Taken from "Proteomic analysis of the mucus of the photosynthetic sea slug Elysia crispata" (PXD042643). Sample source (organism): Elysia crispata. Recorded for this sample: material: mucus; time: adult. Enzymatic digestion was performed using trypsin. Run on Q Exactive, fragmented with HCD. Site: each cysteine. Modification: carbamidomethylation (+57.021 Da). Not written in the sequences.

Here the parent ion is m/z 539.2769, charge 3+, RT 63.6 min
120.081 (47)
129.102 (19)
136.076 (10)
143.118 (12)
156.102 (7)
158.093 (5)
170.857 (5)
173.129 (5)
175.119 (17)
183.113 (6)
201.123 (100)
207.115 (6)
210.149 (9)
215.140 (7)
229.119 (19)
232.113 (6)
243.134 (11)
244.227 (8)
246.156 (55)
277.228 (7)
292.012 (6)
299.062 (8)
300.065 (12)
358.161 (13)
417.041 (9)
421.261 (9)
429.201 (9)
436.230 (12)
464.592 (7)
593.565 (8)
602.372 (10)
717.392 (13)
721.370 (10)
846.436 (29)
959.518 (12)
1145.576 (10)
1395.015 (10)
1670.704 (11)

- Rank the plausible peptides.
  DILEDAIEDKLDAR
Estimated confidence: confident
Close rivals: none

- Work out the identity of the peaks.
  175.119: y1+
246.156: y2+
602.372: y5+
717.392: y6+
846.436: y7+
959.518: y8+
1145.576: y10+
229.119: b2+
721.370: b13++
158.093: y1-NH3+
201.123: a2+
215.140: int. LE-CO
243.134: int. LE
358.161: int. LED
429.201: int. LEDA

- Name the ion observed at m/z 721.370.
  The peak at m/z 721.370 belongs to b13++, i.e. the first 13 residues (DILEDAIEDKLDA), charge 2+.

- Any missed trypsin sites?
  1 missed, following K10.

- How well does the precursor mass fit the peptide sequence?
  Theoretical m/z 539.2773; mass error -0.7 ppm.